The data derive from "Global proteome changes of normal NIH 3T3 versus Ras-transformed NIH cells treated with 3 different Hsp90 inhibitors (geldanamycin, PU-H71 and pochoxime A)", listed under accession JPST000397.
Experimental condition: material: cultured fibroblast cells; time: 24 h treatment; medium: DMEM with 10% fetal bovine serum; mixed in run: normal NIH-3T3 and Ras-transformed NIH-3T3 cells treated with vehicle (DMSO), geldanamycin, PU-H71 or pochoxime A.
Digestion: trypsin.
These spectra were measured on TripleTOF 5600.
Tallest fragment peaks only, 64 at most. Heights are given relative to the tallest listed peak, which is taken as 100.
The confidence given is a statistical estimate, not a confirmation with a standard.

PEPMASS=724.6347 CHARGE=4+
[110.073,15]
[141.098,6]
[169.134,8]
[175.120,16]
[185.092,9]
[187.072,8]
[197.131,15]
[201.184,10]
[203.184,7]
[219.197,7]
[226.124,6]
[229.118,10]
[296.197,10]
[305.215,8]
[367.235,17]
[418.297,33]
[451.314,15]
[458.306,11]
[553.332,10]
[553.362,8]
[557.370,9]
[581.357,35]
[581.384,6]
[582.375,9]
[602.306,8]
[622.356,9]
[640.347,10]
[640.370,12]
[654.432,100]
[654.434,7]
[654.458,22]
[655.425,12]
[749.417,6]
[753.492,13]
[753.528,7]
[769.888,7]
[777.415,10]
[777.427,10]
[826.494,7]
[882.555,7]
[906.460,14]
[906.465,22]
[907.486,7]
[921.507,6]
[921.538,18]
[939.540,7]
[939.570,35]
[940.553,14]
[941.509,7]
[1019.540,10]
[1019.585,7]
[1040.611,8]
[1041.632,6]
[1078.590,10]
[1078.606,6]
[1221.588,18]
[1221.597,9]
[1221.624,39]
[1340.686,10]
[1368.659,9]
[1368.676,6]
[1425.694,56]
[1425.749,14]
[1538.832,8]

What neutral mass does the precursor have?
The value is 2894.510 Da, the product of (m/z − 1.00728) and 4.

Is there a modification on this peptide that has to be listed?
Yes. Mods: an iTRAQ 8-plex tag on the N-terminus.

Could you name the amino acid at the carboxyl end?
Residue: arginine (R).

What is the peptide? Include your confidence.
1. [iTRAQ8plex]-TFSHELSDFGLESTTGEVPVVAIR, probability 99%

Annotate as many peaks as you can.
mz,ion
110.073,immonium H
175.120,y1
187.072,GE internal
229.118,EV internal
296.197,VPV internal
305.215,whole tag
367.235,PVVA internal
458.306,y4
553.332,b2
557.370,y5
602.306,b8-18^2+
622.356,b3-18
640.370,b3
654.432,y6
753.492,y7
769.888,b11^2+
777.415,b4
882.555,y8
906.460,b5
921.538,y9-18
939.570,y9
1019.540,b6
1040.611,y10
1221.597,b8
1340.686,y13-17
1368.676,b9
1425.694,b10

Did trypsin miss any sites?
It has none.

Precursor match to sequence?
Since the calculated m/z is 724.6315, the error works out to +4.4 ppm.